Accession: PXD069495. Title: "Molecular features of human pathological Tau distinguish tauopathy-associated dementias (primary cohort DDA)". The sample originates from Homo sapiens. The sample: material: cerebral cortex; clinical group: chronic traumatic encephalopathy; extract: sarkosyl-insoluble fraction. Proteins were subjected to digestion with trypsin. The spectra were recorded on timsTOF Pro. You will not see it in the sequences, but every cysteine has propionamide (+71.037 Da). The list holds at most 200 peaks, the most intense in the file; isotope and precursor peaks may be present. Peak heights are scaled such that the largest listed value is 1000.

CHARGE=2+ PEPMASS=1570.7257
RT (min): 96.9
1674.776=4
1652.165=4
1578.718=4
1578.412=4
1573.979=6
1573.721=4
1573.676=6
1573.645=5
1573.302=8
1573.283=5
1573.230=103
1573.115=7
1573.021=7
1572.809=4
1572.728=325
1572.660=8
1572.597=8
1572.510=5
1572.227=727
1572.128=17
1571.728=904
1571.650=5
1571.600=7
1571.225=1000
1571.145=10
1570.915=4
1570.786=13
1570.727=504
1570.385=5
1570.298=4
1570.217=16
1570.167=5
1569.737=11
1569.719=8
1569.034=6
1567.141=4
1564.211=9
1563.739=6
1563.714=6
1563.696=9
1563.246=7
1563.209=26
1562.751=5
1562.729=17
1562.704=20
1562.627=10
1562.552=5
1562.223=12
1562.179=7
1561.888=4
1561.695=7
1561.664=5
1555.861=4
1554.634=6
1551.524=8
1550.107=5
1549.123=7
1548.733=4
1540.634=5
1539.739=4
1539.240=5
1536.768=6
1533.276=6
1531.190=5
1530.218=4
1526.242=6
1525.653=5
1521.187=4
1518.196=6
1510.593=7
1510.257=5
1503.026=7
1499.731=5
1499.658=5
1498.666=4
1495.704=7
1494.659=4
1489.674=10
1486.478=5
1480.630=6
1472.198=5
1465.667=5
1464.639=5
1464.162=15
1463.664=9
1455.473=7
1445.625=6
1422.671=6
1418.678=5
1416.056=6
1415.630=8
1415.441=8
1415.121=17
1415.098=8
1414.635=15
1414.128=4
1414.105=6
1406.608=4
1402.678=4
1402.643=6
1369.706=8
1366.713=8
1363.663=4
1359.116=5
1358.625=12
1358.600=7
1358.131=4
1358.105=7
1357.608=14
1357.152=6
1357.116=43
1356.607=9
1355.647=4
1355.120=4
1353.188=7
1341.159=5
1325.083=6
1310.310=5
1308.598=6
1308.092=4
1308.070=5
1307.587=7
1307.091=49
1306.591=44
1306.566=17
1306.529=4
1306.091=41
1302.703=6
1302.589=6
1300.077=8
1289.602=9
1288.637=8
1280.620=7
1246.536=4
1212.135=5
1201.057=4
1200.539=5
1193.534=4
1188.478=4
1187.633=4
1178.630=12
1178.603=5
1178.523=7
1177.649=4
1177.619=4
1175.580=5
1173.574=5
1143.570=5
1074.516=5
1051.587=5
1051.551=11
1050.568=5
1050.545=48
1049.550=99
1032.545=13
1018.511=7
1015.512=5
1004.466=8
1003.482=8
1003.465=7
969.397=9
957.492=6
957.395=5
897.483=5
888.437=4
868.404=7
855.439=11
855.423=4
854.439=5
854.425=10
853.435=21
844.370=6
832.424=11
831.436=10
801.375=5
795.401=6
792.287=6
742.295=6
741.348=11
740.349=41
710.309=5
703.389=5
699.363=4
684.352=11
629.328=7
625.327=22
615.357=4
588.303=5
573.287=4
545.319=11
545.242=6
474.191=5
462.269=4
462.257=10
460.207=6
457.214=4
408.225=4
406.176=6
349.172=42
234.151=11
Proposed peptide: TIVDTPGFGDAVDNSNCWQPVIDYIDSK
Conf.: confident
Modifications: only the fixed ones
Precursor error: -2.4 ppm
Explained intensity: 21%
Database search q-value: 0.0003
From protein: Septin-7 (SEPTIN7, Q16181)
Protein positions: 110-137
Measured neutral mass: 3139.437 Da
Peptide ends: one end was not made by the enzyme
Order not fixed by the main ion series: T1-I2, P6-G7, D13-N14, N16-C17, P20-V21, D26-K28
Fragment matches:
y3: 349.17
y4: 462.26
y5: 625.33
y6: 740.35
y7: 853.44
y9: 1049.55
y10: 1177.62
y11: 1363.66
y23^2+: 1306.09
y24^2+: 1356.61
y25^2+: 1414.11
y26^2+: 1463.66
b7: 684.35
b8: 831.44
b9: 888.44
b10: 1003.47
b11: 1074.52
b12: 1173.57
b14: 1402.64
b15: 1489.67
y9-NH3: 1032.55
p-H2O^2+: 1561.70
p-NH3^2+: 1562.22
p^2+: 1570.73
internal PVIDY: 588.30
y6 13C: 741.35
y7 13C: 854.44
b10 13C: 1004.47
y9 13C: 1050.55
y9 13C2: 1051.55
y23^2+ 13C: 1306.59
y23^2+ 13C2: 1307.09
y23^2+ 13C3: 1307.59
y26^2+ 13C: 1464.16